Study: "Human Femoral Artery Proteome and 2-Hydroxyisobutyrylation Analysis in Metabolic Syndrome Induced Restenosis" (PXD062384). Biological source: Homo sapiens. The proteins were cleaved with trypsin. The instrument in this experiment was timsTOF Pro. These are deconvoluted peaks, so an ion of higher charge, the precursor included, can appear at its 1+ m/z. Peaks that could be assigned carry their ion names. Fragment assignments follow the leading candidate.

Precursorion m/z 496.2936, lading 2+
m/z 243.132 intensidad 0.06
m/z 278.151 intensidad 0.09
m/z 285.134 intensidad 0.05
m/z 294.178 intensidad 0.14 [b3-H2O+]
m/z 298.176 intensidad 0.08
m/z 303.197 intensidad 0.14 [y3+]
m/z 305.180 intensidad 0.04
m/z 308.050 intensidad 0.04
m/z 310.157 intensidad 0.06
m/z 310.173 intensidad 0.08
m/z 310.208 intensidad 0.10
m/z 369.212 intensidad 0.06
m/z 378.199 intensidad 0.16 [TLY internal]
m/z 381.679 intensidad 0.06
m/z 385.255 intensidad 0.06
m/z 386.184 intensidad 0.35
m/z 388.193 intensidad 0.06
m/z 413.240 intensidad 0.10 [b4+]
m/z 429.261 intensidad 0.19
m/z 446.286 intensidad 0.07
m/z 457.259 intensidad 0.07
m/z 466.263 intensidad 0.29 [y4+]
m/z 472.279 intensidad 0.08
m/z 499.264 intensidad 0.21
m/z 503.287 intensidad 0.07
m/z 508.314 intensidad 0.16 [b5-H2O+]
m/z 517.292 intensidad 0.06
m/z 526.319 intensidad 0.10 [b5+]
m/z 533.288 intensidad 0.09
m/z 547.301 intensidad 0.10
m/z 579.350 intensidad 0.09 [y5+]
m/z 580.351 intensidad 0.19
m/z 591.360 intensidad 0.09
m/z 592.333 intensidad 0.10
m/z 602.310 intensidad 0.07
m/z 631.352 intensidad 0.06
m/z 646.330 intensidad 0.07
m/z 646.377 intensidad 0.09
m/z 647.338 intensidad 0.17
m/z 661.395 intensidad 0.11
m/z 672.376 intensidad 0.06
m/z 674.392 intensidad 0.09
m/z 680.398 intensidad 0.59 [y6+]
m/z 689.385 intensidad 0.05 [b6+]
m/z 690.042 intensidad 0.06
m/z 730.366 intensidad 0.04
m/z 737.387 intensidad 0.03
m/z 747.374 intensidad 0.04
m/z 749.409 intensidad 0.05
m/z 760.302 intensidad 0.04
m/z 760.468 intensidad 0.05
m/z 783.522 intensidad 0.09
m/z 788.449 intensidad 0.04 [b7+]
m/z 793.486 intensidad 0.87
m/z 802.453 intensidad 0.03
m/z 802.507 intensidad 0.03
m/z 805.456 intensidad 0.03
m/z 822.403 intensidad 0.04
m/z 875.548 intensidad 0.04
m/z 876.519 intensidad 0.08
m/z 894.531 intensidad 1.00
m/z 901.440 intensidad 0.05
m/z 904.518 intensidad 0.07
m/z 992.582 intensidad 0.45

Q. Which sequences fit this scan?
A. LTPTLYVGK
Probability correct: 98%

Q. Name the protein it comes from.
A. Serine/threonine-protein kinase/endoribonuclease IRE1 (ERN1, O75460), residues 280 to 288.

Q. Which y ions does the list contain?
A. y3, y4, y5 and y6.

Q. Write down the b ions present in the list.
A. b4, b5, b6 and b7.

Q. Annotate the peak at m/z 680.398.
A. m/z 680.398 is due to y6+, that is, the last 6 residues (TLYVGK), charge 1+.